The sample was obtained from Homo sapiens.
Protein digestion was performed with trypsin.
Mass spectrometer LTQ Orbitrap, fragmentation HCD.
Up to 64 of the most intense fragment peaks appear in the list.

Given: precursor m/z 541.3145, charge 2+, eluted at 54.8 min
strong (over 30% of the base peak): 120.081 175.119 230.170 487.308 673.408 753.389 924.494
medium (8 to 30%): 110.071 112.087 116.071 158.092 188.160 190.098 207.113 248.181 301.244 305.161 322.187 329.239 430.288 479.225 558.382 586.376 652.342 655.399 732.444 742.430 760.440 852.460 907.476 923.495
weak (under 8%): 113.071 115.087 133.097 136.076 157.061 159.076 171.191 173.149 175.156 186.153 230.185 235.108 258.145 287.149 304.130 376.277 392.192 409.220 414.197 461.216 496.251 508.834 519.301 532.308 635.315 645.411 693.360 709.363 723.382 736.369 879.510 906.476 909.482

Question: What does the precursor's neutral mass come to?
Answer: The expression (m/z − 1.00728) × 2 evaluates to 1080.614 Da.

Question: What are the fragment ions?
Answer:
y1 +R 175.119
y2 +F 322.187
y3 +S 409.220
y4 +S 496.251
y6 +GV 652.342
y7 +T 753.389
b1 +[+229.1629]-V 329.239
b2 +T 430.288
b3 +G 487.308
b4 +V 586.376
b5 +S 673.408
b6 +S 760.440
y1-NH3 158.092
y2-NH3 305.161
y3-NH3 392.192
y4-NH3 479.225
y6-NH3 635.315
y7-NH3 736.369
b5-H2O 655.399
b6-H2O 742.430
a1 301.244
a4 558.382
a5 645.411
a6 732.444
parent-H2O^2 532.308
internal TG 159.076
internal SF-CO 207.113
internal SF 235.108
internal TGV 258.145
R-NH3 immonium 112.087
F immonium 120.081
cleaved tag 230.170

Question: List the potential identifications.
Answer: [+229.1629]-VTGVSSFR
Probability: 99%
Other possibilities: nothing close

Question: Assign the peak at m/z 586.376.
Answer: Ion: b4. m/z: 586.376. Corresponds to the first 4 residues (VTGV), charge 1+.